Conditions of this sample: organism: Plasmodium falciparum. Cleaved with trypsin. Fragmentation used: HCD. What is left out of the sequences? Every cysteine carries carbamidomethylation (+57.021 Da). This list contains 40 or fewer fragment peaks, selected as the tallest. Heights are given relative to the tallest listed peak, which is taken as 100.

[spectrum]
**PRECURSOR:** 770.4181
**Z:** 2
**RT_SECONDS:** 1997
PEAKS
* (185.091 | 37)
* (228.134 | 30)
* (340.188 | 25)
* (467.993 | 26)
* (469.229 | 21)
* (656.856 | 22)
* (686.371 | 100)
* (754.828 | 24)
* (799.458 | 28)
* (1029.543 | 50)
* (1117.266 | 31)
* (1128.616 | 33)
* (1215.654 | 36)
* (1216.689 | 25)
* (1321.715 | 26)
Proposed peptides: {"LNPSVTEIPLEEAK": "90%"}
Modified residues: none; Chemical formula: C68H114N16O24; Error: +1.6 ppm; Backbone bonds with an ion: 6 of 13; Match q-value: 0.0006; Residues whose order the peaks leave open: L1-N2, T6-E7, P9-K14
Fragment annotation: 686.371: y6, 799.458: y7 +I, 1029.543: y9 +TE, 1128.616: y10 +V, 1215.654: y11 +S, 656.856: y12 2+ +P, 228.134: b2 +LN, 185.091: PS internal, 340.188: EIP internal, 469.229: PLEE internal